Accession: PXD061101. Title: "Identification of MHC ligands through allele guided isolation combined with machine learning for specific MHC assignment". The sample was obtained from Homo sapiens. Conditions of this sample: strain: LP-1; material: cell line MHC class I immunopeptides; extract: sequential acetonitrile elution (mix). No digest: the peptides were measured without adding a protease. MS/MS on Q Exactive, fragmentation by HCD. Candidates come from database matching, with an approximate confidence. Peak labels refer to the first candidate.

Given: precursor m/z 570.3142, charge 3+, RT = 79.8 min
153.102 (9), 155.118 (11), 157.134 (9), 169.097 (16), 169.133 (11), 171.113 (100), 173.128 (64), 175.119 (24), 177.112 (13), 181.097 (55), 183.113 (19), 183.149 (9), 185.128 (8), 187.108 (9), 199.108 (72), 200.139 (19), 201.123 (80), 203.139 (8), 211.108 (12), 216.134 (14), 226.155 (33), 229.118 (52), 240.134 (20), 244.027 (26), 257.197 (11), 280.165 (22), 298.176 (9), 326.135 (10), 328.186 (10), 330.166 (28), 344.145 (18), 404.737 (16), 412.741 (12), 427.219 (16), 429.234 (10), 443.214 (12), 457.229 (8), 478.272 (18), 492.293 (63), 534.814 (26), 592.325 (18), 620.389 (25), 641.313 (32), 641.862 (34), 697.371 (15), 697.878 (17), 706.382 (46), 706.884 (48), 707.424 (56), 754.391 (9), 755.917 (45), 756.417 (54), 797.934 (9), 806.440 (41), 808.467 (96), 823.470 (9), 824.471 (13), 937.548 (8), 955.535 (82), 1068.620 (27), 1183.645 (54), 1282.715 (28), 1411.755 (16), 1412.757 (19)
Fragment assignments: a2 at 171.113, internal TV-CO at 173.128, y1 at 175.119, b2-H2O at 181.097, internal TV-H2O at 183.113, b2 at 199.108, internal TV at 201.123, internal VE-H2O at 211.108, internal SK at 216.134, internal VE at 229.118, b3-H2O at 280.165, b3 at 298.176, internal EVD-H2O at 326.135, internal VEV at 328.186, internal TVE at 330.166, internal EVD at 344.145, y7²⁺ at 404.737, b4 at 427.219, internal TVEV at 429.234, internal VEVD at 443.214, internal EVDL at 457.229, y8²⁺ at 478.272, y4 at 492.293, y9²⁺ at 534.814, y10²⁺ at 592.325, y5 at 620.389, b6 at 641.313, y11²⁺ at 641.862, y12-H2O²⁺ at 697.371, y12-H2O²⁺ isotope at 697.878, y12²⁺ at 706.382, y12²⁺ isotope at 706.884, y6 at 707.424, b7 at 754.391, y13²⁺ at 755.917, y13²⁺ isotope at 756.417, y14-NH3²⁺ at 797.934, y14²⁺ at 806.440, y7 at 808.467, y8 at 955.535, y9 at 1068.620, y10 at 1183.645, y11 at 1282.715, y12 at 1411.755, y12 isotope at 1412.757
Best candidate: PTVEVDLFTSKGLFR
How sure: 99%
Also possible: nothing close
Precursor mass error: +0.7 ppm | Matched intensity: 86% | Bonds covered: 12 of 14 | From protein: Alpha-enolase (ENO1, P06733) | Residues: 18-32 | Order not shown by the fragments: G12-F14